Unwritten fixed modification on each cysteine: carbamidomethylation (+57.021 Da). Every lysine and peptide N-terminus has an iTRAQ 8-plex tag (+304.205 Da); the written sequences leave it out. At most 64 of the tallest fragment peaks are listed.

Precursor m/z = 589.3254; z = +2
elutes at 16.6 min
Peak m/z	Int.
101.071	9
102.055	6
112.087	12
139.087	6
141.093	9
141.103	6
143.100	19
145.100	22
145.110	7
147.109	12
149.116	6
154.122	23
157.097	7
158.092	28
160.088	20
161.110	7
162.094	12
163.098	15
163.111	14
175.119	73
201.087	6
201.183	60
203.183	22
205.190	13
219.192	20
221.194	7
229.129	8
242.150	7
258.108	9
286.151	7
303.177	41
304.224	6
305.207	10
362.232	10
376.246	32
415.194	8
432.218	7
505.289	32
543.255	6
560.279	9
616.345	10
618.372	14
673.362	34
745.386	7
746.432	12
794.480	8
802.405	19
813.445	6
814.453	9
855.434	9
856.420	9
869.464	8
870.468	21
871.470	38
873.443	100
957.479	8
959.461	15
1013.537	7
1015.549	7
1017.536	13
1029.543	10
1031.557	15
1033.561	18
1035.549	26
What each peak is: y1 175.119, y3 303.177, y4 432.218, y5 560.279, y6 673.362, y7 802.405, b1 376.246, b2 505.289, b3 618.372, b4 746.432, y1-NH3 158.092, y2-NH3 229.129, y3-NH3 286.151, y4-NH3 415.194, y5-NH3 543.255, int(EGA) 258.108, immonium Q 101.071, immonium E 102.055, immonium R-NH3 112.087
Candidate sequences:
1. AELQEGAR	confident
Mods: only the fixed ones | Calculated mass: 1176.6406 Da | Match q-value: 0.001 | Protein: Apolipoprotein A-I (APOA1, P02647) | Protein's organism: Homo sapiens | Observed mass: 1176.636 Da | Order not shown by the fragments: G6-A7

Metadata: The biological source of the sample is Homo sapiens. Conditions of this sample: material: uterosacral ligament connective tissue. Digest: trypsin. Spectra were acquired on Q Exactive.